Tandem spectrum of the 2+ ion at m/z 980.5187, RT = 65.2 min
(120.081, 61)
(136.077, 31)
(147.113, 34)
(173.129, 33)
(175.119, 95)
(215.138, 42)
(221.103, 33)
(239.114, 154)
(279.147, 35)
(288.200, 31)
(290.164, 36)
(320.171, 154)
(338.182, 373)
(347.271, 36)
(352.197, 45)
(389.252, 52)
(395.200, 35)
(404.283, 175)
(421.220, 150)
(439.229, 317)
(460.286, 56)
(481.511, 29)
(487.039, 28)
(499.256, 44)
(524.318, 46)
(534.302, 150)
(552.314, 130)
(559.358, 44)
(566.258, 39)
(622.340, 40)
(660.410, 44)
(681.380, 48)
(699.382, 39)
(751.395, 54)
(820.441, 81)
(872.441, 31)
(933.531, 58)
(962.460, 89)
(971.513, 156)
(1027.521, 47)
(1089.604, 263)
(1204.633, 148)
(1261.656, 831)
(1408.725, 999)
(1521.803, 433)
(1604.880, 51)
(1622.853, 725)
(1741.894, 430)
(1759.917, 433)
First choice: SLHTLFGDK(fo)LC(cam)TVATLR 90%
Modifications: formylation on K9 and carbamidomethylation on C11
Molecular formula: C86H142N24O26S
Monoisotopic mass: 1959.0248 Da
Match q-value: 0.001
Organism: Homo sapiens
Marked peaks:
- F immonium, 120.081
- a2, 173.129
- y1, 175.119
- TL internal, 215.138
- HT-H2O internal, 221.103
- HT internal, 239.114
- y2, 288.200
- b3-H2O, 320.171
- b3, 338.182
- LHT internal, 352.197
- y3, 389.252
- b4-H2O, 421.220
- b4, 439.229
- y4, 460.286
- a5, 524.318
- b5-H2O, 534.302
- b5, 552.314
- y5, 559.358
- y6, 660.410
- b6-H2O, 681.380
- b6, 699.382
- y7, 820.441
- y8, 933.531
- parent-H2O++, 971.513
- b9, 1027.521
- y9, 1089.604
- y10, 1204.633
- y11, 1261.656
- y12, 1408.725
- y13, 1521.803
- y14, 1622.853
- y15-H2O, 1741.894
- y15, 1759.917

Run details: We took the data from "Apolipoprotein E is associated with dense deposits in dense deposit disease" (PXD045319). Sample: Homo sapiens. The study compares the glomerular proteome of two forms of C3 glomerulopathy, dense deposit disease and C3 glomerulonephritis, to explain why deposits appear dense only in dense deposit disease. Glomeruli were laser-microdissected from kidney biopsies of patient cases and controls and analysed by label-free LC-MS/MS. Sample conditions: material: laser-microdissected glomeruli (FFPE kidney biopsy). The protease here was trypsin.